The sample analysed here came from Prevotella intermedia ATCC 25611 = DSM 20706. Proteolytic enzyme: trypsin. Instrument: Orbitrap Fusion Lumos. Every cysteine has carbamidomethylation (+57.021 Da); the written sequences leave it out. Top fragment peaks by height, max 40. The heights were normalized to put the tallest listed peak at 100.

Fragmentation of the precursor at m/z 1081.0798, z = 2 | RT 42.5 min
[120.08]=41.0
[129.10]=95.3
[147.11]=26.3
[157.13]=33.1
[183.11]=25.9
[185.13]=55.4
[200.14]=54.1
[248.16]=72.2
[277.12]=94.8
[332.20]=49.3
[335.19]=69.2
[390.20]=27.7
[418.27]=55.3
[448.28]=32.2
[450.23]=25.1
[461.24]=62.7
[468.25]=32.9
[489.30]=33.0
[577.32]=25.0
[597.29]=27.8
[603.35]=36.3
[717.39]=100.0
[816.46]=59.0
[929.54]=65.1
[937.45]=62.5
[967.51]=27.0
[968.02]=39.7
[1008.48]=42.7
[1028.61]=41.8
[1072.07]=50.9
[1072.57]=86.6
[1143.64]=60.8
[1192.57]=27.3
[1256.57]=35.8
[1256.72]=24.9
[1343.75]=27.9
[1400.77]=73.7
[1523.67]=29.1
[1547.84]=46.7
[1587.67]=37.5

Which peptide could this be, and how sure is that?
1) QVKEEFGSIDVLVNNAGITK, 0.99

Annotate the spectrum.
717.39 [y7]; 129.10 [y1-H2O]; 277.12 [internal-EF]; 1072.57 [p-NH3++]; 1400.77 [y14]; 248.16 [y2]; 929.54 [y9]; 1143.64 [y11]; 816.46 [y8]; 418.27 [y4]; 200.14 [a2]; 1072.07 [p-H2O++]; 1547.84 [y15]; 1028.61 [y10]; 120.08 [F immonium]; 968.02 [y18++ iso1]; 603.35 [y6]; 489.30 [y5]; 468.25 [b4-NH3]; 1343.75 [y13]; 597.29 [b5-NH3]; 967.51 [y18++]; 147.11 [y1]; 1256.72 [y12]
Apparently also in the isolation window: AIFEIDSETM(ox)AGSSEEISTK/2 at m/z 1080.99, with 185.13 [b2]; 332.20 [b3]; 335.19 [y3]; 448.28 [y4]; 461.24 [b4]; 577.32 [y5]; 937.45 [y9]; 1008.48 [y10]; 1256.57 [y12]; 1587.67 [y15]